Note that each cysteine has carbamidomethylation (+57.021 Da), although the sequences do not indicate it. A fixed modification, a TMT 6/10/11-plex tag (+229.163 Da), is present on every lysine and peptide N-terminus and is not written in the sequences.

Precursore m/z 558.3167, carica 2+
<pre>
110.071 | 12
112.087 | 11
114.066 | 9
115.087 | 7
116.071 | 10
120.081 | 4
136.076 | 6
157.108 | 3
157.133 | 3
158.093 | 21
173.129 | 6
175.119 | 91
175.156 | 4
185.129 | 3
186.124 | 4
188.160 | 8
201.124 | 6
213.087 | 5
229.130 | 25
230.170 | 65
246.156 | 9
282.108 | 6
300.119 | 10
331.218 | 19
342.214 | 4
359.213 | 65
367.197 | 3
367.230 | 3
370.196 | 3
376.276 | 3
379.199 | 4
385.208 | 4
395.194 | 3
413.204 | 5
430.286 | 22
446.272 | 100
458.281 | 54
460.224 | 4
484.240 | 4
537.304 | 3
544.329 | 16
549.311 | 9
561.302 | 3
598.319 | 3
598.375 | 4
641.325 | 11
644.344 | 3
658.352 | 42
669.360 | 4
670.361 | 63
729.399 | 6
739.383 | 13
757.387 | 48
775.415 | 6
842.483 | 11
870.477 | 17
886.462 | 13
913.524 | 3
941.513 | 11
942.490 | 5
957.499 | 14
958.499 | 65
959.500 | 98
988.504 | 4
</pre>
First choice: EVPN[+0.9840]SLAR (prob. 0.99)
PTMs: deamidation on N4
Chemical formula: C45[13C]4H83N12[15N]O16
Calculated monoisotopic mass: 1114.6185 Da
Mass error: +0.3 ppm
Share of listed intensity explained: 70%
Backbone bonds with an ion: 7 of 7
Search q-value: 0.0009
Protein: Large ribosomal subunit protein uL10 (rplJ, Q31QK5)
Taxon: Synechococcus elongatus
Precursor neutral mass: 1114.619 Da
Interpreted peaks:
175.12,y1+
246.16,y2+
446.27,y4+
561.30,y5+
658.35,y6+
359.21,b1+
458.28,b2+
670.36,b4+
757.39,b5+
870.48,b6+
941.51,b7+
157.11,y1-H2O+
158.09,y1-NH3+
229.13,y2-NH3+
342.21,y3-NH3+
641.33,y6-NH3+
739.38,b5-H2O+
331.22,a1+
430.29,a2+
729.40,a5+
842.48,a6+
913.52,a7+
549.31,parent-H2O++
157.13,int. LA-CO
173.13,int. SL-CO
185.13,int. LA
201.12,int. SL
213.09,int. PN[+0.9840]
282.11,int. PN[+0.9840]S-H2O
300.12,int. PN[+0.9840]S
413.20,int. PN[+0.9840]SL
484.24,int. PN[+0.9840]SLA
112.09,imm. R-NH3
230.17,tag ion

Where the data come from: The origin of the sample is Synechococcus elongatus PCC 7942 = FACHB-805. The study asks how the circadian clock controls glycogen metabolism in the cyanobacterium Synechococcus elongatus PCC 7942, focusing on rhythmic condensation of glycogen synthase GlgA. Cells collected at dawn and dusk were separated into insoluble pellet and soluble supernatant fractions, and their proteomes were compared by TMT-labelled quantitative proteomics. Sample conditions: strain: PCC 7942; time: dawn; extract: insoluble pellet fraction. Digested with trypsin. Instrument: Orbitrap Fusion Lumos, HCD.